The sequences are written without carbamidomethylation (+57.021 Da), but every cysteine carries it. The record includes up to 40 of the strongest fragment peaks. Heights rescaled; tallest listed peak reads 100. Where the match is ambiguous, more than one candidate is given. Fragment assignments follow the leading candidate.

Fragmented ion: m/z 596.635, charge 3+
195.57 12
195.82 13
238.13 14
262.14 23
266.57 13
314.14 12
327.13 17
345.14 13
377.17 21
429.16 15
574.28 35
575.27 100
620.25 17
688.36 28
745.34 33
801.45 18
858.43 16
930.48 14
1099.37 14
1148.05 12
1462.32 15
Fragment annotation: 262.14 y2; 377.17 y3; 575.27 y5; 688.36 y6; 801.45 y7; 930.48 y8; 345.14 b3; 745.34 b7; 858.43 b8; 327.13 b3-H2O; 314.14 int. PTN[+0.9840]; 429.16 int. PTN[+0.9840]D
Suggested sequence: ESQISAEIELLPTN[+0.9840]DK
ID confidence: firm
Modifications: deamidation on N14; Chemical formula: C76H126N18O31; Monoisotopic mass: 1786.8836 Da; Explained intensity: 68%; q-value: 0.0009; Protein: AP-2 complex subunit mu (Ap2m1, P84092); Taxon: Rattus norvegicus; Precursor neutral mass: 1786.883 Da; Stretches of unproven order: E1-Q3, I4-E7, P12-T13, D15-K16

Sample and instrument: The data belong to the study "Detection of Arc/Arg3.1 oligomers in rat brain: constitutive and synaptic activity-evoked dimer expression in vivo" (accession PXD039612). The biological material was derived from Rattus norvegicus. Protease: trypsin. Recorded with HCD fragmentation (instrument: Orbitrap Exploris 480).